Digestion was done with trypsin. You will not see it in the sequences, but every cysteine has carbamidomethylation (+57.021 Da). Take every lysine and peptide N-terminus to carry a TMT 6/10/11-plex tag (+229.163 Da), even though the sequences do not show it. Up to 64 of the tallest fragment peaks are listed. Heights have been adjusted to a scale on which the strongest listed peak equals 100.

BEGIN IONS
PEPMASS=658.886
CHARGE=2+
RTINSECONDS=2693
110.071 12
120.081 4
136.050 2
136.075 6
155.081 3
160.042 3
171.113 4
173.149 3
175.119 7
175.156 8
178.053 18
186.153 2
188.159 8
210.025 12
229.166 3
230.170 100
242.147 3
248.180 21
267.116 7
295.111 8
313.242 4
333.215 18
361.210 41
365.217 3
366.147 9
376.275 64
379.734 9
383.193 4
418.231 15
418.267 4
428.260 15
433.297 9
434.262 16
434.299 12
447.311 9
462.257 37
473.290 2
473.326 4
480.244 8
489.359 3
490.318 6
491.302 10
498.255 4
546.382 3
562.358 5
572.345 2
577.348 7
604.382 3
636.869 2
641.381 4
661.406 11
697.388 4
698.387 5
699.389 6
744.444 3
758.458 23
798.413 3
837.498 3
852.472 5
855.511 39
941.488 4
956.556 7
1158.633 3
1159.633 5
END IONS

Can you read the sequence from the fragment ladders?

A neutral mass of 1315.757 Da follows from the precursor at m/z 658.886 with charge 2+.

y series, reading in from the C-terminus, initial value water plus a proton (19.018):
y1 376.275: +357.257 = K(+229.16)
y2 491.302: +115.027 = D
y3 604.382: +113.080 = L/I
y4 661.406: +57.024 = G
y5 758.458: +97.052 = P
y6 855.511: +97.053 = P
y7 956.556: +101.045 = T
From: last y ion; to: whole peptide (MH+); difference: 360.21 = M with the terminal +229.16

b series, read from the N-terminus, starting from a proton (1.007):
b1 361.210: +360.203 = M with the terminal +229.16
b2 462.257: +101.047 = T
b? 941.488: +479.231 = residues left unassigned
End of the b ladder to MH+ - H2O: 357.27 = K(+229.16)

Assigned peptide MTPPGLDK, theoretical mass 1315.758 Da. The masses do not tell L from I, so that choice is not read from the ladders.

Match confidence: very high
Annotated peaks: 376.275 y1 | 491.302 y2 | 604.382 y3 | 661.406 y4 | 758.458 y5 | 379.734 y5++ | 855.511 y6 | 428.260 y6++ | 956.556 y7 | 361.210 b1 | 462.257 b2 | 941.488 b7 | 473.290 y2-H2O | 837.498 y6-H2O | 333.215 a1 | 434.262 a2 | 155.081 PG internal | 171.113 GL internal | 365.217 PPGL internal | 383.193 PGLD internal | 480.244 PPGLD internal | 230.170 tag ion